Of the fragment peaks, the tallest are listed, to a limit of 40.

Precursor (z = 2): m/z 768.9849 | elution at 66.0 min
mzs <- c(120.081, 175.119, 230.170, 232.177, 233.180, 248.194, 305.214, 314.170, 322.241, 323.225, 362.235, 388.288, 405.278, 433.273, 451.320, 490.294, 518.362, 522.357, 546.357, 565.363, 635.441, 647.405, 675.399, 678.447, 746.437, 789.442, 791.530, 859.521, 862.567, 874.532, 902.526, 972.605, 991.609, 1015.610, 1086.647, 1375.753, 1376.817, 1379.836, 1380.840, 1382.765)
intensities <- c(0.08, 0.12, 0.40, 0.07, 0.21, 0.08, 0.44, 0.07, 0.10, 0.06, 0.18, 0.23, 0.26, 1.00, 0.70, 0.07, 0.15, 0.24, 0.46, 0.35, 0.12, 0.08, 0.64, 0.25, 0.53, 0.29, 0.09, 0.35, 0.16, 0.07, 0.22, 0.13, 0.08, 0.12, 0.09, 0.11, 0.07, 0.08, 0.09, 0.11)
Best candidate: [+304.2071]-GAIENLLAK[+304.2071] (0.99)
Modified residues: a TMTpro tag on the N-terminus and a TMTpro tag on K9; Formula: C57[13C]14H123N13[15N]4O19; Explained intensity: 60%; Bonds covered: 8 of 8; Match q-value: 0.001; From protein: Tripartite motif-containing 33 (Trim33, A0ABK0M0K4); Position in protein: 339-347; Taxon: Rattus norvegicus; Observed mass: 1535.955 Da; Order not shown by the fragments: none
Explained peaks: cleaved tag at 305.214, int AIE at 314.170, b1 at 362.235, a2 at 405.278, b2 at 433.273, y1 at 451.320, a3 at 518.362, y2 at 522.357, b3 at 546.357, y3 at 635.441, a4 at 647.405, b4 at 675.399, b5 at 789.442, y5 at 862.567, a6 at 874.532, b6 at 902.526, y6 at 991.609, b7 at 1015.610, b8 at 1086.647

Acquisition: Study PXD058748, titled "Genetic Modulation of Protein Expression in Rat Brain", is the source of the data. Material from Rattus norvegicus was analysed. Sample details: material: whole brain. Proteins were digested with trypsin. The instrument was Orbitrap Fusion, and the fragmentation method was HCD.